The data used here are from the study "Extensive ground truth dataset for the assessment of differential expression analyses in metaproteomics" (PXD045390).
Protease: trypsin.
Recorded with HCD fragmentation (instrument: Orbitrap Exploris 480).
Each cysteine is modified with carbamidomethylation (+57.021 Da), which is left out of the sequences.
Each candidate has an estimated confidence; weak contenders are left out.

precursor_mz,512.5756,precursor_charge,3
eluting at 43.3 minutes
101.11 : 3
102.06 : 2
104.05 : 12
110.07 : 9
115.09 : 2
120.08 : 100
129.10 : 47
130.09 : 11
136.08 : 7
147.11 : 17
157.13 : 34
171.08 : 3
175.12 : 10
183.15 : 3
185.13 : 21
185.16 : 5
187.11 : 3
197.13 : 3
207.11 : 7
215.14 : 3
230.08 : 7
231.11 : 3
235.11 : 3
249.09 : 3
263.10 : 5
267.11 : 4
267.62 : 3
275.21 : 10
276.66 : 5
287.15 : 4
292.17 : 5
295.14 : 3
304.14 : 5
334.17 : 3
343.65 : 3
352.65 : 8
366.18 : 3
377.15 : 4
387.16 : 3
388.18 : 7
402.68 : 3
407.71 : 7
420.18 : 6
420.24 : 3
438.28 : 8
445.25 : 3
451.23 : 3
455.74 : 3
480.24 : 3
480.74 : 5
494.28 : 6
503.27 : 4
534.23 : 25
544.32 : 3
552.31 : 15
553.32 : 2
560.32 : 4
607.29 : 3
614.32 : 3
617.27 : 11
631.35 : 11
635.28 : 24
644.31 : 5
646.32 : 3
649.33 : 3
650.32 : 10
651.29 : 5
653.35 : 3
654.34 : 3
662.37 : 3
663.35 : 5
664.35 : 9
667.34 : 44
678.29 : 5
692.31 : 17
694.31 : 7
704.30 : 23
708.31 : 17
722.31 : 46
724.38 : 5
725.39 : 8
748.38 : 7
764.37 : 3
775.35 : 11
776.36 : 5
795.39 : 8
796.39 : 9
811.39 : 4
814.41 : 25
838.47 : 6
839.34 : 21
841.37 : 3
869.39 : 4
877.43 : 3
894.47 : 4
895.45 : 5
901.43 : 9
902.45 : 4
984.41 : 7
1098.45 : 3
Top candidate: FRDDTSFDNYKK
Est. probability: 99%
Mods: none
Theoretical neutral mass: 1534.7052 Da
Error: -0.2 ppm
Explained intensity: 57%
Backbone bonds with an ion: 8 of 11
Stretches of unproven order: F1-D4
Explained peaks: {"101.11": "imm. K", "120.08": "imm. F", "129.10": "y1-H2O", "130.09": "y1-NH3", "136.08": "imm. Y", "147.11": "y1", "230.08": "internal DN", "263.10": "internal FD", "267.62": "b4++", "275.21": "y2", "276.66": "y4++", "287.15": "b2-NH3", "292.17": "internal YK", "334.17": "y5++", "352.65": "b6-H2O++", "377.15": "internal FDN", "407.71": "y6++", "438.28": "y3", "451.23": "y7++", "534.23": "b4", "552.31": "y4", "617.27": "b5-H2O", "635.28": "b5", "649.33": "y5-H2O", "650.32": "y5-NH3", "667.34": "y5", "694.31": "a6", "704.30": "b6-H2O", "722.31": "b6", "796.39": "y6-H2O", "814.41": "y6", "901.43": "y7", "984.41": "b8", "1098.45": "b9"}